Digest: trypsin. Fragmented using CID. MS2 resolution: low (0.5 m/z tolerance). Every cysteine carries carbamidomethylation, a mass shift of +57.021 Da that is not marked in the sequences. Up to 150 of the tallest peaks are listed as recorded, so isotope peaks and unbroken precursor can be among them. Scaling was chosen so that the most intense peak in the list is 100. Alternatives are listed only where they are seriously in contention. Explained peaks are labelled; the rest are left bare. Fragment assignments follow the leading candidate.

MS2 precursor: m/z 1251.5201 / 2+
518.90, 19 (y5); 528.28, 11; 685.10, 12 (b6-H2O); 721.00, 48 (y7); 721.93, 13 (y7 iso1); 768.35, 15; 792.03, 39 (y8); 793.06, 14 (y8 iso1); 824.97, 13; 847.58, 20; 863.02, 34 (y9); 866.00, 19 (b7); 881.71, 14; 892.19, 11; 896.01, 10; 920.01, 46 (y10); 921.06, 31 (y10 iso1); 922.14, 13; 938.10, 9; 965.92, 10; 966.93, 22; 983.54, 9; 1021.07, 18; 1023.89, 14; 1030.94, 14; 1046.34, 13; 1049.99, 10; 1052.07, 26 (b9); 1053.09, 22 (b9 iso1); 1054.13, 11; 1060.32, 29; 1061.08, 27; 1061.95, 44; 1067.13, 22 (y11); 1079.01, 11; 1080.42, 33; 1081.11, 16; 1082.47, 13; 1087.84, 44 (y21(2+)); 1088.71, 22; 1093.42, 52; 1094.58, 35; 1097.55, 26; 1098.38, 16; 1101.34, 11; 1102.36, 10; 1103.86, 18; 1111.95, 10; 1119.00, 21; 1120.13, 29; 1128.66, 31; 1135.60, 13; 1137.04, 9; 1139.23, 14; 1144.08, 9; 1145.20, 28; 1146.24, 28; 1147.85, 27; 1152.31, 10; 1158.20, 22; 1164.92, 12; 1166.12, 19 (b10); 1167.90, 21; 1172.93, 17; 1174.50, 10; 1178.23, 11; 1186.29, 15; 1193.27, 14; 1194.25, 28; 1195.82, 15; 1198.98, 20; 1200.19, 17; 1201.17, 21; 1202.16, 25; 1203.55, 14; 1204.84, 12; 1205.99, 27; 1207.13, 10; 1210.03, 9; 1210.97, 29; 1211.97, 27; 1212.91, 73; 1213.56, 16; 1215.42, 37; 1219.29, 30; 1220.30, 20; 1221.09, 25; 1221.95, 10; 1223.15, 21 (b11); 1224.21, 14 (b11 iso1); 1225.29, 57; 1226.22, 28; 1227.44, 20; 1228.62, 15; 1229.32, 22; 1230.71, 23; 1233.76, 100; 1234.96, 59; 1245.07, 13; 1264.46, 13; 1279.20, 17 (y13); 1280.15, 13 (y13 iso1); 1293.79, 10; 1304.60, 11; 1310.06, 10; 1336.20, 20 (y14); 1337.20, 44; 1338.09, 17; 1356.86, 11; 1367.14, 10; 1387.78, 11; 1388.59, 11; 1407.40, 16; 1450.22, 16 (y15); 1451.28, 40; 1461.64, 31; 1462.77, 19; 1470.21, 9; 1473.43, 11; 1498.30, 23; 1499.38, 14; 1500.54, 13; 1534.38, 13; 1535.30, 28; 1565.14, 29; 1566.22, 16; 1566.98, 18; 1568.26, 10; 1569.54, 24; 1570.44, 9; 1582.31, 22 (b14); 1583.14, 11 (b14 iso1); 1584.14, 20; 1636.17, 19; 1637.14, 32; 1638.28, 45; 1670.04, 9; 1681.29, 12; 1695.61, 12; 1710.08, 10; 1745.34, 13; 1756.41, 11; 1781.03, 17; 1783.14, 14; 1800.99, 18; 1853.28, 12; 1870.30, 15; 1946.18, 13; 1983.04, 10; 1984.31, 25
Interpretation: DLVDIM[+15.9949]YGENGPDFGAASDGDGDR
Probability: 99%
Not ruled out: none
Modifications: oxidation on M6
Formula: C103H152N28O43S
Theoretical neutral mass: 2501.0289 Da
Error: -1.3 ppm
Matched intensity: 18%
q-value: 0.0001
Measured neutral mass: 2501.026 Da